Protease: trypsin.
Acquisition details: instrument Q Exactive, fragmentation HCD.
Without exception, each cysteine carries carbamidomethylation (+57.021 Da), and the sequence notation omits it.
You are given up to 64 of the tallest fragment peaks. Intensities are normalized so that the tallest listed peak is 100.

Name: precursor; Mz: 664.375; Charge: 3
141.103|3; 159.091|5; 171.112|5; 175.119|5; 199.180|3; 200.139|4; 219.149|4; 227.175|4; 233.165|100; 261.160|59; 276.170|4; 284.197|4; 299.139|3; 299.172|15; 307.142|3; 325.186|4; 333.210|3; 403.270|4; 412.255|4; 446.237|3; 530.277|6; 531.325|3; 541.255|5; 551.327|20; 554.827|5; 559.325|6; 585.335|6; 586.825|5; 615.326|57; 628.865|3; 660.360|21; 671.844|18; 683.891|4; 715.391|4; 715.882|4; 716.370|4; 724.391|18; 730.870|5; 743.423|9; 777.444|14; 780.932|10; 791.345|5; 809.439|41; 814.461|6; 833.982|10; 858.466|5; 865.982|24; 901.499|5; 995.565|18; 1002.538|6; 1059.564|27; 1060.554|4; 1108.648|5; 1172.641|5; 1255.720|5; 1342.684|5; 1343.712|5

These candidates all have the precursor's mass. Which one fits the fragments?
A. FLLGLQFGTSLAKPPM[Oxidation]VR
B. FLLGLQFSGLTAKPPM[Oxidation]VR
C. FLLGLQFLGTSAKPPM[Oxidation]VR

Option C, FLLGLQFLGTSAKPPM[Oxidation]VR.

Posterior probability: 99%
Ions assigned:
- 175.12: y1 +R
- 615.33: y5
- 743.42: y6 +K
- 814.46: y7 +A
- 901.50: y8 +S
- 1002.54: y9 +T
- 1059.56: y10 +G
- 530.28: y10++
- 1172.64: y11 +L
- 586.83: y11++
- 660.36: y12++ +F
- 724.39: y13++ +Q
- 780.93: y14++ +L
- 809.44: y15++ +G
- 865.98: y16++ +L
- 261.16: b2 +FL
- 551.33: y5-CH4SO
- 995.57: y10-CH4SO
- 1108.65: y11-CH4SO
- 554.83: y11-CH4SO++
- 1255.72: y12-CH4SO
- 715.39: y13-H2O++
- 715.88: y13-NH3++
- 833.98: y16-CH4SO++
- 777.44: b15-NH3++
- 233.17: a2
- 171.11: int. LG
- 199.18: int. LL-CO
- 200.14: int. AK
- 227.18: int. LL
- 284.20: int. LLG
- 299.17: int. GLQ
- 412.26: int. LGLQ
- 446.24: int. GLQF